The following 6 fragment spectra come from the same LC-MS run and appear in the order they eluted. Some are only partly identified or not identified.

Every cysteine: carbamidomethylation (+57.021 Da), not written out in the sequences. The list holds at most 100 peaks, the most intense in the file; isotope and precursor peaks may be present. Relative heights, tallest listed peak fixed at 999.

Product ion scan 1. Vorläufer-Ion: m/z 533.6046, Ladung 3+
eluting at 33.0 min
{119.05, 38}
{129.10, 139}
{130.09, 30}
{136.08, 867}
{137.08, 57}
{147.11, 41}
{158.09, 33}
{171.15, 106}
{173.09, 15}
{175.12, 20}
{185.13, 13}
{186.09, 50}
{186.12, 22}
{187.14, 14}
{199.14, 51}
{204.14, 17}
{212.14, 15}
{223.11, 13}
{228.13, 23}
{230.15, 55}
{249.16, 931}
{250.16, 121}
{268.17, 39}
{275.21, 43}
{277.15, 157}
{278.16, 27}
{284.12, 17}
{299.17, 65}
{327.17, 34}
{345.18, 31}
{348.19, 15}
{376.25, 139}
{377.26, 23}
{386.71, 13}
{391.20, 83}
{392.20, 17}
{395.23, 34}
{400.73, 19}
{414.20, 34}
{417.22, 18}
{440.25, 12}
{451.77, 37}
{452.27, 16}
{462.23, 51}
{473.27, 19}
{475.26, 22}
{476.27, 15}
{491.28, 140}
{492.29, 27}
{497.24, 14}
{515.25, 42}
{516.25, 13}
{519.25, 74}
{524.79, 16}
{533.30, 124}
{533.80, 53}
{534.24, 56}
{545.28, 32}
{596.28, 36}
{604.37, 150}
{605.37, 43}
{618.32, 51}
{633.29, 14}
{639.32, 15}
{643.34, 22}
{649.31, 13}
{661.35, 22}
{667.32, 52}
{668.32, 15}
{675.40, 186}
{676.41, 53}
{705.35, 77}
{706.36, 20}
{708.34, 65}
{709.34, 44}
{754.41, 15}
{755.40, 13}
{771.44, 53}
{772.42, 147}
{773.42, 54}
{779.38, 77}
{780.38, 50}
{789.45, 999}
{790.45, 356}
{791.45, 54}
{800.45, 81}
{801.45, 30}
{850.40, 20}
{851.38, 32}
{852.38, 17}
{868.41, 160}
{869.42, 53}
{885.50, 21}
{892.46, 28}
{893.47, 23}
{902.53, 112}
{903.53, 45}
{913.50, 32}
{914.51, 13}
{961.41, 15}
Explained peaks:
y1-H2O	129.10
y1-NH3	130.09
y1	147.11
y7++	400.73
b6	596.28
a7	639.32
b7-H2O	649.31
b7	667.32
b7 M+1	668.32
y7	800.45
y7 M+1	801.45
Potential peptides: {"HATTGQAMPADLKEK isolated at M+1": 0.45}

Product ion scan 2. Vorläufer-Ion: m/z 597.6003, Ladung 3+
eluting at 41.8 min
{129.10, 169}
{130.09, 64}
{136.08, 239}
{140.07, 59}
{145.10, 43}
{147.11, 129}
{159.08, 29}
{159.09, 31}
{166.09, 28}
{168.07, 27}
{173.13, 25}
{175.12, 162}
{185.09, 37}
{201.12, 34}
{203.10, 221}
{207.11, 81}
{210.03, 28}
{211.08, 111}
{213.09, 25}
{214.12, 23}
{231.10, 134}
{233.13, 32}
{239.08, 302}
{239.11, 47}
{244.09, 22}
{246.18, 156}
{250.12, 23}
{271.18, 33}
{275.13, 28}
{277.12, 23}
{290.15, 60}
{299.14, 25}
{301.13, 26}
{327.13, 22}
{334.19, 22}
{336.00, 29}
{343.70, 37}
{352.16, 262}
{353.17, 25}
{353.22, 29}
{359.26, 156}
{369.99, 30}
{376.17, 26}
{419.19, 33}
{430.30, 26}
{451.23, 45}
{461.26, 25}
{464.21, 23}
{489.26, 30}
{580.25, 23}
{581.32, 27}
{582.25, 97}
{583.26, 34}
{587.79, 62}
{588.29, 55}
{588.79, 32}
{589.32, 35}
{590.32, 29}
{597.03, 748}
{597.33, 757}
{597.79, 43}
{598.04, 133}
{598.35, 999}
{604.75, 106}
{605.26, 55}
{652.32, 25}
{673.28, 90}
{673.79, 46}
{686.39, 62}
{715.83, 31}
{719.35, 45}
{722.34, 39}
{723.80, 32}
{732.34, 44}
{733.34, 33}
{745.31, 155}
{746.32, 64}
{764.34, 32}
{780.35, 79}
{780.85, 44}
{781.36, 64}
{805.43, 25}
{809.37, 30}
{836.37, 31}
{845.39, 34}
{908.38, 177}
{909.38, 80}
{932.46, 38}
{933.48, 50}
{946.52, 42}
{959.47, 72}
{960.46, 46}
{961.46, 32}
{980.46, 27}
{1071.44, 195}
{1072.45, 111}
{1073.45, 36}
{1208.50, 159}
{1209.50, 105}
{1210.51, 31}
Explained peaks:
immonium Y	136.08
y1	175.12
a2	203.10
b2-H2O	213.09
b2	231.10
y2	290.15
internal-THH	376.17
y3	419.19
internal-ITHH	489.26
y4	582.25
y8++	604.75
y8++ M+1	605.26
y9++	673.28
y9++ M+1	673.79
b6	719.35
y10++	723.80
y5	745.31
y5 M+1	746.32
y11++	780.35
y11++ M+1	780.85
y11++ M+2	781.36
y6	908.38
y6 M+1	909.38
y7	1071.44
y7 M+1	1072.45
y7 M+2	1073.45
y8	1208.50
y8 M+1	1209.50
Potential peptides: {"TEITHHYYYYEDR isolated at M+1": 0.99}
Modified residues: none

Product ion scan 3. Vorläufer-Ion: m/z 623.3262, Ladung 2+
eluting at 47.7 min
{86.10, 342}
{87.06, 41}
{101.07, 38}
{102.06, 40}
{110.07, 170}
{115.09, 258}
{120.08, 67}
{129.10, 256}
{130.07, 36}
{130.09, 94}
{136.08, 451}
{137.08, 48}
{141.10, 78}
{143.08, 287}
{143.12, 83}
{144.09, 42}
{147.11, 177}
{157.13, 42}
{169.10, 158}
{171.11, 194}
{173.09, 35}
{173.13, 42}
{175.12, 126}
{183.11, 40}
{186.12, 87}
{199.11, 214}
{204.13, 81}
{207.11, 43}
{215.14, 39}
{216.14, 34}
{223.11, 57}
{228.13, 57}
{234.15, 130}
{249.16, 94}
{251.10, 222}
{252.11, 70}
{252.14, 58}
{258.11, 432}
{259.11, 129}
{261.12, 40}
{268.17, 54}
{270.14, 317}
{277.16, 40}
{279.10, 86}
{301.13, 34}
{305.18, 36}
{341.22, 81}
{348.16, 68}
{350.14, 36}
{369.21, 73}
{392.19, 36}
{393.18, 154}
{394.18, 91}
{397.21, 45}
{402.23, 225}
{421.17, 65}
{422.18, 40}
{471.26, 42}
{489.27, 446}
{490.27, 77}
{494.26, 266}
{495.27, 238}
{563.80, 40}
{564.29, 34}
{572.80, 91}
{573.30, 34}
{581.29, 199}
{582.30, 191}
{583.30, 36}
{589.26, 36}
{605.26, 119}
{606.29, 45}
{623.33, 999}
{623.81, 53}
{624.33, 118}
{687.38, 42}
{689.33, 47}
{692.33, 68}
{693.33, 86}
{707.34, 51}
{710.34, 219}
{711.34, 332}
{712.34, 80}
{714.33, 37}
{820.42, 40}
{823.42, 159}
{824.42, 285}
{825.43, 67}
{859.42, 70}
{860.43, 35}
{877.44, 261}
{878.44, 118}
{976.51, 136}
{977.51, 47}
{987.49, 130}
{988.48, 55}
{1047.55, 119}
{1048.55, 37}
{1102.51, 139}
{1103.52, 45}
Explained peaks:
immonium L/I	86.10
y1-H2O	129.10
y1-NH3	130.09
y1	147.11
a2	171.11
y2-H2O	186.12
b2	199.11
y2	204.13
internal-AVG	228.13
b3-H2O	252.14
internal-PAV	268.17
b3	270.14
y3	305.18
a4	341.22
b4	369.21
y4	402.23
y5-H2O	471.26
y5	489.27
y5 M+1	490.27
y11-H2O++	563.80
y11-NH3++	564.29
y11++	572.80
y11++ M+1	573.30
precursor++	623.33
y6-H2O	689.33
y6	707.34
y7	820.42
y8-H2O	859.42
y8-H2O M+1	860.43
y8	877.44
y8 M+1	878.44
y9	976.51
y9 M+1	977.51
y10	1047.55
y10 M+1	1048.55
Potential peptides: {"TPAVGLW(diox)SPTGK": 0.90}
Modified residues: dioxidation on W7

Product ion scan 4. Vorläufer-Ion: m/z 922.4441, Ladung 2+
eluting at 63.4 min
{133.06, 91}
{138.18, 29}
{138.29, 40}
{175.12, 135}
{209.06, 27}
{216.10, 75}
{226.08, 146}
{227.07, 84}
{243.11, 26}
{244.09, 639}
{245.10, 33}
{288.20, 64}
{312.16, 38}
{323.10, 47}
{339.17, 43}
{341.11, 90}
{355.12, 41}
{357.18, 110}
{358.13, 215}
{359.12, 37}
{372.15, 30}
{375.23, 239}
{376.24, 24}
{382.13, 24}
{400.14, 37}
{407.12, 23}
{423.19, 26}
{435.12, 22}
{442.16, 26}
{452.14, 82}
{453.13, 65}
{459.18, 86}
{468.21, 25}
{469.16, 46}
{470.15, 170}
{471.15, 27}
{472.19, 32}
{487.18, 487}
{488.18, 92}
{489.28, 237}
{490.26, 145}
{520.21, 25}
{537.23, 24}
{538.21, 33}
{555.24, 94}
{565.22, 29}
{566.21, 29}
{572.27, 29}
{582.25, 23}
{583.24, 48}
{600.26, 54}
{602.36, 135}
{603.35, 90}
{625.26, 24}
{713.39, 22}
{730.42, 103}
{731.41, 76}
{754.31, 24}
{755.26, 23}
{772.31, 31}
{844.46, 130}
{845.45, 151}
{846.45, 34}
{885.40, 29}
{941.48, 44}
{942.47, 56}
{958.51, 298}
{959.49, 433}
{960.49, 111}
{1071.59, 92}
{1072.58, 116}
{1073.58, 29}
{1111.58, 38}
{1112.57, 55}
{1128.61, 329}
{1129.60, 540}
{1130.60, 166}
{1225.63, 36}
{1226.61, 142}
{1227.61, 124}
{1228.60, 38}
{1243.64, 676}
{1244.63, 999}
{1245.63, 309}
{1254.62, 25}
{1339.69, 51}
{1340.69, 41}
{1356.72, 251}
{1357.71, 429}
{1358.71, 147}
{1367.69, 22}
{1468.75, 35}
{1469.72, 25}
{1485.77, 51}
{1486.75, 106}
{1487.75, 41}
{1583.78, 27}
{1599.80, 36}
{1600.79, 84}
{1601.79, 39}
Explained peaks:
y1	175.12
a2	216.10
b2-H2O	226.08
b2-NH3	227.07
internal-QN	243.11
b2	244.09
y2	288.20
internal-NEI-H2O	339.17
b3-NH3	341.11
internal-NEI	357.18
b3	358.13
internal-QNE	372.15
y3	375.23
y3 M+1	376.24
a4	459.18
b4-H2O	469.16
b4-NH3	470.15
b4-NH3 M+1	471.15
b4	487.18
y4	489.28
a5	572.27
b5-H2O	582.25
b5-NH3	583.24
b5	600.26
y5	602.36
y6-NH3	713.39
y6	730.42
b7	772.31
y7	844.46
b8	885.40
y8-H2O	941.48
y8-NH3	942.47
y8	959.49
y8 M+1	960.49
y9	1072.58
y9 M+1	1073.58
y10-H2O	1111.58
y10-NH3	1112.57
y10	1129.60
y10 M+1	1130.60
y11-H2O	1226.61
y11	1244.63
y11 M+1	1245.63
y12-H2O	1339.69
y12-H2O M+1	1340.69
y12	1357.71
y12 M+1	1358.71
y13-H2O	1468.75
y13-NH3	1469.72
y13	1486.75
y13 M+1	1487.75
y14-NH3	1583.78
y14	1600.79
y14 M+1	1601.79
Potential peptides: {"DQNEIDGLN(deam)NQINSLR": 0.55, "DQNEIDGLNN(deam)QINSLR": 0.40}

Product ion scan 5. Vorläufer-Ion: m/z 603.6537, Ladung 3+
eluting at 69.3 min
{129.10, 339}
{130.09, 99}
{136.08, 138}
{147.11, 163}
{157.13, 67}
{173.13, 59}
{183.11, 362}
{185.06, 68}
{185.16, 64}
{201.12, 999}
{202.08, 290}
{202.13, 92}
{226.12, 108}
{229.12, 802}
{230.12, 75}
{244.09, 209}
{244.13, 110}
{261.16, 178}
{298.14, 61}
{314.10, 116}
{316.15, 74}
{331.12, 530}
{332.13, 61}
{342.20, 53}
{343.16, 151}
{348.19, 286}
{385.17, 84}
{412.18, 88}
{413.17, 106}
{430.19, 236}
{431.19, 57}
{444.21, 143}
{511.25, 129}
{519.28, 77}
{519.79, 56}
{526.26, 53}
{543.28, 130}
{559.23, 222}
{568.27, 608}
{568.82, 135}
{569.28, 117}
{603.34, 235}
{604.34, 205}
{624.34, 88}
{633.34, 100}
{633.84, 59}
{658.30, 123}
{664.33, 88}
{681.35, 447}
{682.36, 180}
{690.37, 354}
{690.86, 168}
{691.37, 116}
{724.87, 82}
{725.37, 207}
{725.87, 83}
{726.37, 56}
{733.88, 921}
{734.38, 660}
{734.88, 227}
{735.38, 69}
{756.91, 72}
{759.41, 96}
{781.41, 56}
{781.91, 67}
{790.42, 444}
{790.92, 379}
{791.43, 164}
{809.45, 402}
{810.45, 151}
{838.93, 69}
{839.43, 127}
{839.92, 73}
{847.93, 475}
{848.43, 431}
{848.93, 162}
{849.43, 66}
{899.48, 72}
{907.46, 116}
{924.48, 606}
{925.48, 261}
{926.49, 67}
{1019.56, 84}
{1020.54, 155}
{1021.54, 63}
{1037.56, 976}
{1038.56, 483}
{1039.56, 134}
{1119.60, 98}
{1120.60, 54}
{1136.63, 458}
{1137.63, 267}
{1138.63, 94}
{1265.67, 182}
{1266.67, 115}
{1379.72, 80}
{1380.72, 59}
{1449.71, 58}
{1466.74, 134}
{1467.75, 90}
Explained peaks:
y1-H2O	129.10
y1-NH3	130.09
immonium Y	136.08
y1	147.11
a2	201.12
internal-SN	202.08
a2 M+1	202.13
b2	229.12
b2 M+1	230.12
internal-NE	244.09
y2-NH3	244.13
y2	261.16
internal-DIS-H2O	298.14
internal-DIS	316.15
internal-SNE	331.12
internal-SNE M+1	332.13
b3	342.20
internal-NEV	343.16
y3	348.19
internal-DISN	430.19
internal-DISN M+1	431.19
internal-ISNE	444.21
y4	511.25
y9++	519.28
y9++ M+1	519.79
b5-NH3	526.26
b5	543.28
y5	568.27
y10++	568.82
y11-H2O++	624.34
y11++	633.34
y11++ M+1	633.84
y6-NH3	664.33
y6	681.35
y6 M+1	682.36
y12++	690.37
y12++ M+1	690.86
y12++ M+2	691.37
y13-H2O++	724.87
y13-H2O++ M+1	725.37
y13++	733.88
y13++ M+1	734.38
y13++ M+2	734.88
y13++ M+3	735.38
y14-H2O++	781.41
y14-H2O++ M+1	781.91
y14++	790.42
y14++ M+1	790.92
y14++ M+2	791.43
y7	809.45
y7 M+1	810.45
y15-H2O++	838.93
y15-NH3++	839.43
y15-NH3++ M+1	839.92
y15++	847.93
y15++ M+1	848.43
y15++ M+2	848.93
y15++ M+3	849.43
y8-NH3	907.46
y8	924.48
y8 M+1	925.48
y9-H2O	1019.56
y9-NH3	1020.54
y9-NH3 M+1	1021.54
y9	1037.56
y9 M+1	1038.56
y9 M+2	1039.56
y10-NH3	1119.60
y10-NH3 M+1	1120.60
y10	1136.63
y10 M+1	1137.63
y10 M+2	1138.63
y11	1265.67
y11 M+1	1266.67
y12	1379.72
y12 M+1	1380.72
y13-NH3	1449.71
y13	1466.74
y13 M+1	1467.75
Potential peptides: {"IDISNEVLDKLGYSNK isolated at M+1": 0.99}
Modified residues: none

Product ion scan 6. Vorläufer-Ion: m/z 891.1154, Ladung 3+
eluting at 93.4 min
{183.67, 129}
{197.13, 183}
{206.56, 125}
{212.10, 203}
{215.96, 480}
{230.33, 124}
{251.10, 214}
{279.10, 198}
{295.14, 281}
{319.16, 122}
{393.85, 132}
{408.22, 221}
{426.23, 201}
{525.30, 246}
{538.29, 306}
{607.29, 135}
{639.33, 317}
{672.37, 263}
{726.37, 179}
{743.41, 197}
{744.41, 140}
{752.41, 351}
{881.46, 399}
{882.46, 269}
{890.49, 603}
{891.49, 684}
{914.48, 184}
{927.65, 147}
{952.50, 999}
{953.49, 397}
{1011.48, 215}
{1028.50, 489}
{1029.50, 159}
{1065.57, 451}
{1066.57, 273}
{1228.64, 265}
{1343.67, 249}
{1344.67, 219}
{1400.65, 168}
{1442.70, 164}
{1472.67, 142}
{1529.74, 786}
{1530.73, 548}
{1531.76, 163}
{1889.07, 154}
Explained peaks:
b2	212.10
internal-DY-CO	251.10
internal-DY	279.10
b3-H2O	295.14
b4-H2O	408.22
b4	426.23
b5	525.30
y4	538.29
y5	639.33
b6	672.37
b7-NH3	726.37
b7	743.41
b7 M+1	744.41
y6	752.41
y7	881.46
y7 M+1	882.46
b9	914.48
y8	952.50
b10-NH3	1011.48
b10	1028.50
b10 M+1	1029.50
y9	1065.57
y9 M+1	1066.57
y10	1228.64
y11	1343.67
y11 M+1	1344.67
b14	1442.70
y13	1529.74
Potential peptides: {"NPTIVFAGNNIGEDYLAELTDYLK isolated at M+1": 0.98}
Modified residues: none

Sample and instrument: Sample origin: Segatella baroniae B14. Conditions of this sample: strain: B14; material: cells; medium: M2-B. Cleavage enzyme: trypsin. Instrument used: Q Exactive HF. Fragmentation used: HCD.